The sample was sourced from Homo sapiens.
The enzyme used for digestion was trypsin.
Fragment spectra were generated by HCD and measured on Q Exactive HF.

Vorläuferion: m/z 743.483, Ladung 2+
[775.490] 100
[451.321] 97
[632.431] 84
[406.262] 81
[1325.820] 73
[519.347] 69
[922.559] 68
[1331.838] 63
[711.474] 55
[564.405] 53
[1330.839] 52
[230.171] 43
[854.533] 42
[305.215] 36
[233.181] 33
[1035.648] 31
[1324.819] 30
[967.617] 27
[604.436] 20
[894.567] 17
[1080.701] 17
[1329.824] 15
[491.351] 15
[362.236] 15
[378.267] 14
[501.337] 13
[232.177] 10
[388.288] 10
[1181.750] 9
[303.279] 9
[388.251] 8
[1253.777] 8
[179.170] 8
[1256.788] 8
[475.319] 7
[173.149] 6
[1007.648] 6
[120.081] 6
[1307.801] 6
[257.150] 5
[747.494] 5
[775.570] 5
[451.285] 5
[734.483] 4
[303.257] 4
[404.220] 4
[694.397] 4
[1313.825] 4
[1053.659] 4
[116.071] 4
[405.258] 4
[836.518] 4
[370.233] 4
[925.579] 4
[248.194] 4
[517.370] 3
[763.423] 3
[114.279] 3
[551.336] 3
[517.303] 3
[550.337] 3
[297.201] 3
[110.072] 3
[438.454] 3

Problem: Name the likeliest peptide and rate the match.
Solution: [TMTpro]-TLLE[Methyl]FLK[TMTpro] - 90%

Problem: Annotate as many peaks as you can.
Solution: [(120.081, "Imm-F"), (257.150, "internal LE[Methyl]"), (305.215, "whole tag"), (370.233, "internal LLE[Methyl]"), (378.267, "a1+"), (404.220, "internal LE[Methyl]F"), (406.262, "b1+"), (451.321, "y1+"), (491.351, "a2+"), (501.337, "b2-H2O+"), (517.303, "internal LLE[Methyl]F"), (519.347, "b2+"), (564.405, "y2+"), (604.436, "a3+"), (632.431, "b3+"), (711.474, "y3+"), (734.483, "prec-H2O++"), (747.494, "a4+"), (775.490, "b4+"), (836.518, "y4-H2O+"), (854.533, "y4+"), (894.567, "a5+"), (922.559, "b5+"), (967.617, "y5+"), (1007.648, "a6+"), (1035.648, "b6+"), (1080.701, "y6+")]